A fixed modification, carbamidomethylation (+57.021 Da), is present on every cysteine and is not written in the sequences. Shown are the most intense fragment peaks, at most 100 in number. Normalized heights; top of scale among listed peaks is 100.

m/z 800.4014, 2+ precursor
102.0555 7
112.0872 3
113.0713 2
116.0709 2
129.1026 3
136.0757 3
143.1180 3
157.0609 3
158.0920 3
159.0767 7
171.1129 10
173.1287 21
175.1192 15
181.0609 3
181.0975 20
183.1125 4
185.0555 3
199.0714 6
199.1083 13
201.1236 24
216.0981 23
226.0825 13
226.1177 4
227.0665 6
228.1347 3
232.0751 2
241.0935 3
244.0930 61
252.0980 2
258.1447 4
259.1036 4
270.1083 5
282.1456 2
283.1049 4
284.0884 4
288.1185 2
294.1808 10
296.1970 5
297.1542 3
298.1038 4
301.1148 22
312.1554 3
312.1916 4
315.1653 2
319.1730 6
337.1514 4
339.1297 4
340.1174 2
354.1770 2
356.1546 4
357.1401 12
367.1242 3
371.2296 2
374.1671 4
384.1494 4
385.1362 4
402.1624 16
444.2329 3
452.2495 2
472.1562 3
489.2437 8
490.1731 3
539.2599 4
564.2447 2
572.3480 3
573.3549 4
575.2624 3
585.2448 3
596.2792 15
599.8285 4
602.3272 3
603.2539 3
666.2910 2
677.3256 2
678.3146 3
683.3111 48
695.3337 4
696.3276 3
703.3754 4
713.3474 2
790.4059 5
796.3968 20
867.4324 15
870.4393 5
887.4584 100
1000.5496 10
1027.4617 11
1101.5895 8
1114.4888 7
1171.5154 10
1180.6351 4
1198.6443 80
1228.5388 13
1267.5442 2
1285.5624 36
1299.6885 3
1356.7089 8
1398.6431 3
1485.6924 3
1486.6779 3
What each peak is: 175.1192 (y1 +R); 489.2437 (y4 +GQE); 602.3272 (y5 +I); 703.3754 (y6 +T); 790.4059 (y7 +S); 887.4584 (y8 +P); 444.2329 (y8 2+); 1000.5496 (y9 +L); 1101.5895 (y10 +T); 1198.6443 (y11 +P); 599.8285 (y11 2+); 1299.6885 (y12 +T); 1356.7089 (y13 +G); 244.0930 (b2 +NE); 301.1148 (b3 +G); 402.1624 (b4 +T); 713.3474 (b7 +PTL); 158.0920 (y1-NH3); 870.4393 (y8-NH3); 1180.6351 (y11-H2O); 226.0825 (b2-H2O); 227.0665 (b2-NH3); 283.1049 (b3-H2O); 284.0884 (b3-NH3); 384.1494 (b4-H2O); 385.1362 (b4-NH3); 695.3337 (b7-H2O); 696.3276 (b7-NH3); 216.0981 (a2); 374.1671 (a4); 143.1180 (internal-IG-CO); 159.0767 (internal-GT); 171.1129 (internal-IG); 181.0975 (internal-TP-H2O); 199.1083 (internal-TP); 270.1083 (internal-EGT-H2O); 288.1185 (internal-EGT); 294.1808 (internal-PTL-H2O); 312.1916 (internal-PTL); 102.0555 (imm E); 112.0872 (imm R-NH3)
Possible sequences:
- NEGTPTLPSTIGQER - 0.99
Mods: none
Elemental formula: C66H110N20O26
Theoretical neutral mass: 1598.7900 Da
Error: -1.1 ppm
Precursor neutral mass: 1598.788 Da
Order not shown by the fragments: N1-E2, G12-E14
Probable second peptide in the scan: ISIGGGSCAISGGYGSR (2+), giving 201.1236 (b2); 319.1730 (y3); 371.2296 (b4); 539.2599 (y5); 596.2792 (y6); 683.3111 (y7); 796.3968 (y8); 867.4324 (y9); 1027.4617 (y10); 1114.4888 (y11); 1171.5154 (y12); 1228.5388 (y13); 1285.5624 (y14); 1398.6431 (y15)

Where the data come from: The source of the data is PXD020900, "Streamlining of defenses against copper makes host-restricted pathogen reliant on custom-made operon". The sample comes from Bordetella bronchiseptica. Conditions of this sample: material: cells; medium: Stainer-Scholte medium. Peptides were generated by digestion with trypsin. These spectra were measured on Q Exactive.